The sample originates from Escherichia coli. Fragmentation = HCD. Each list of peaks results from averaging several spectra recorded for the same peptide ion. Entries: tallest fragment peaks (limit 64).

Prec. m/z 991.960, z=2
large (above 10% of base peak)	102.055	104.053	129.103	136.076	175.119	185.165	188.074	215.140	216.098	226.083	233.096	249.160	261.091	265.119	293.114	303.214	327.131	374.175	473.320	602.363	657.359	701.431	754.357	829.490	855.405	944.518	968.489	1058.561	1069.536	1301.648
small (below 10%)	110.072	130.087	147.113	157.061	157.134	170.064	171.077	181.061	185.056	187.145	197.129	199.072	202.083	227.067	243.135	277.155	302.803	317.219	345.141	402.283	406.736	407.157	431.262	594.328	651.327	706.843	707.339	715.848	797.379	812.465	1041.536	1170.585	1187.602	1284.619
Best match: M(ox)EIYENENDQVEAVKR
Estimated confidence: very strong
Modifications: oxidation on M1 | Calculated monoisotopic mass: 1981.9051 Da | Source protein: Ancillary SecYEG translocon subunit (yfgM, P76576) | Position in protein: 1-16 | Species: Escherichia coli | Residues the ladder does not order: M1-I3
Interpreted peaks:
102.055 → immonium E
104.053 → immonium M
136.076 → immonium Y
175.119 → y1
215.140 → internal EI-CO
243.135 → internal EI
249.160 → internal IY-CO
265.119 → internal YE-CO
277.155 → internal IY
293.114 → internal YE
303.214 → y2
402.283 → y3
407.157 → internal YEN
473.320 → y4
602.363 → y5
651.327 → y11(2+)
701.431 → y6
706.843 → y12-H2O(2+)
707.339 → y12-NH3(2+)
715.848 → y12(2+)
797.379 → y13(2+)
812.465 → y7-NH3
829.490 → y7
944.518 → y8
1041.536 → y9-NH3
1058.561 → y9
1170.585 → y10-NH3
1187.602 → y10
1284.619 → y11-NH3
1301.648 → y11